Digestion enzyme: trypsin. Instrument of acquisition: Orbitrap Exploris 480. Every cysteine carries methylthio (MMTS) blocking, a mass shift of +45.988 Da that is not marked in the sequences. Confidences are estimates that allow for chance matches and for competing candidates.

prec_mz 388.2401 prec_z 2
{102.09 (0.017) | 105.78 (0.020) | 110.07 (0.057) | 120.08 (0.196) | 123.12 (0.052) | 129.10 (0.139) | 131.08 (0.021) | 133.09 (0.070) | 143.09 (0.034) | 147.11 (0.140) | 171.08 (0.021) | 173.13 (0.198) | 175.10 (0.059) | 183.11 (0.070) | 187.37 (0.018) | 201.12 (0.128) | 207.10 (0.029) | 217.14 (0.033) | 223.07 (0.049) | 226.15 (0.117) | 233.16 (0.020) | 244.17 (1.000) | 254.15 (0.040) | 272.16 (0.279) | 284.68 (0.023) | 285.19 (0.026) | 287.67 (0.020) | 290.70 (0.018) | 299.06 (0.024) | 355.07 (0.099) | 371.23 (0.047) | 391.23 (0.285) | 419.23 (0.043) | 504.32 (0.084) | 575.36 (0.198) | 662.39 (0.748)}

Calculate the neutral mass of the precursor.
Subtract 1.00728 from the m/z and multiply the result by 2: 774.466 Da.

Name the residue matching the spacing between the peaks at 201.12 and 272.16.
A residue mass of 71.04, that of alanine (A), matches the observed gap of 71.04.

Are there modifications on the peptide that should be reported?
No reportable modification.

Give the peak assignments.
120.08 [Imm-F] | 129.10 [y1-H2O] | 147.11 [y1] | 173.13 [a2] | 183.11 [b2-H2O] | 201.12 [b2] | 226.15 [y2-H2O] | 244.17 [y2] | 254.15 [b3-H2O] | 272.16 [b3] | 391.23 [y3] | 504.32 [y4] | 575.36 [y5] | 662.39 [y6]

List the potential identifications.
1. ISALFPK	0.99

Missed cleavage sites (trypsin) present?
The peptide contains none.